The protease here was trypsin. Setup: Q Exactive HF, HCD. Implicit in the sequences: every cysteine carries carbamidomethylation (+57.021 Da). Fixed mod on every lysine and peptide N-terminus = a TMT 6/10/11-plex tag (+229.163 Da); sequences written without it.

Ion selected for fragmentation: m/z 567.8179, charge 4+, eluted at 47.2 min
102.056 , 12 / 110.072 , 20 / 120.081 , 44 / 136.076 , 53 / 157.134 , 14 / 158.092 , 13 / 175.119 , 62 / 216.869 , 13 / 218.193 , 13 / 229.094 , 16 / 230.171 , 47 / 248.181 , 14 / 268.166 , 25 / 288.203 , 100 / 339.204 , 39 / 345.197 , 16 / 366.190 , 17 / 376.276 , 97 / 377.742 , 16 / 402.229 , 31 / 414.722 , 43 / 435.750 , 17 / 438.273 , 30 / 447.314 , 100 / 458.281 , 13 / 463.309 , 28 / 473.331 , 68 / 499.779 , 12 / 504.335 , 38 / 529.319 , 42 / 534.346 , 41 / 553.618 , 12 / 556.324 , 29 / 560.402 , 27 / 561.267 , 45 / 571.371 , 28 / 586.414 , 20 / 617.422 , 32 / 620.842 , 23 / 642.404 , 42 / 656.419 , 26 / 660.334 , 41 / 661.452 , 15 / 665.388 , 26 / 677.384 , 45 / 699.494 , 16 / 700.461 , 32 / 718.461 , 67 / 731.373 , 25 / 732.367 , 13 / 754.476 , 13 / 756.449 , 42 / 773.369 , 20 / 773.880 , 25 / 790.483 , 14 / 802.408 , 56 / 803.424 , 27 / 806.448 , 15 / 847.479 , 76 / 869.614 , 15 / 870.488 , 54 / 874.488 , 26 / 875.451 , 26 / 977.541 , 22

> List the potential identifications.
CGNVAAILELDEHLQK - 99%

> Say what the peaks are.
376.276 [y1], 802.408 [b6], 230.171 [cleaved tag], 677.384 [y9++], 561.267 [b3], 660.334 [b4], 504.335 [y2], 617.422 [y3], 556.324 [y7++], 731.373 [b5], 620.842 [y8++], 110.072 [immonium H], 377.742 [y4++], 754.476 [y4], 102.056 [immonium E], 499.779 [y6++]
Likely interfering peptide: ADLINNLGTIAK [z=3] - 447.314 [y2], 529.319 [b3], 560.402 [y3], 642.404 [b4], 756.449 [b5], 870.488 [b6]